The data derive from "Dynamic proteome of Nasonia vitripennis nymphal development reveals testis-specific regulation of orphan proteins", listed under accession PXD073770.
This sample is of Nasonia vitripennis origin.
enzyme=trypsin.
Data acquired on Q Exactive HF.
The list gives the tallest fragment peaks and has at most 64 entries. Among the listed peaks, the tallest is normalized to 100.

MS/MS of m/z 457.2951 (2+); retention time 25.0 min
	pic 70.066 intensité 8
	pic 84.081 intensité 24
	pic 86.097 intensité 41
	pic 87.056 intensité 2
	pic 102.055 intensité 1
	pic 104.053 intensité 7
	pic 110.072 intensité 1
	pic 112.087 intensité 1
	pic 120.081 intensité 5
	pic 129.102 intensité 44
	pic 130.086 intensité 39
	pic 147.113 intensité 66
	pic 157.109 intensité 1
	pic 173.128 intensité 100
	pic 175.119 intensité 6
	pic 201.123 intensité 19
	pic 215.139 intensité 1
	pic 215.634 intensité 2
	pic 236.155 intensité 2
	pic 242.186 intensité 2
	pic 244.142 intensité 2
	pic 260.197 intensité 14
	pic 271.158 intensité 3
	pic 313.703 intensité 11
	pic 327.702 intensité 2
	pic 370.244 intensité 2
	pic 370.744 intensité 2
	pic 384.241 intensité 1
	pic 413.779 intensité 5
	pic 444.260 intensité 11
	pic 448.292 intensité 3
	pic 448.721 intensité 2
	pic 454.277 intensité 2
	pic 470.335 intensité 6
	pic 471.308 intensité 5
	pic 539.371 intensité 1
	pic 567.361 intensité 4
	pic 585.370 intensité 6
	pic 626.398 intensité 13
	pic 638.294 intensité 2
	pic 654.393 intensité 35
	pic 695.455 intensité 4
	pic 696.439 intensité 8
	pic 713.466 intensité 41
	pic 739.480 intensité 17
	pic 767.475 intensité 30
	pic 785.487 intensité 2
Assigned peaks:
- imm P, 70.066
- imm K-NH3, 84.081
- imm L/I, 86.097
- imm R-NH3, 112.087
- y1-H2O, 129.102
- y1-NH3, 130.086
- y1, 147.113
- a2, 173.128
- b2, 201.123
- y2-H2O, 242.186
- internal SR, 244.142
- y2, 260.197
- b5^2, 271.158
- b6^2, 327.702
- b7^2, 384.241
- y7^2, 413.779
- b4, 444.260
- p-H2O^2, 448.292
- internal LSRP, 454.277
- y4, 470.335
- a6, 626.398
- b6, 654.393
- y6-H2O, 695.455
- y6-NH3, 696.439
- y6, 713.466
- a7, 739.480
- b7, 767.475
Leading candidate: SLSRPLLK [firm, 99%]
Theoretical neutral mass: 912.5757 Da | Precursor error: -0.0 ppm | Backbone bonds with an ion: 6 of 7 | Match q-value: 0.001 | Neutral mass: 912.576 Da | Order not shown by the fragments: S3-R4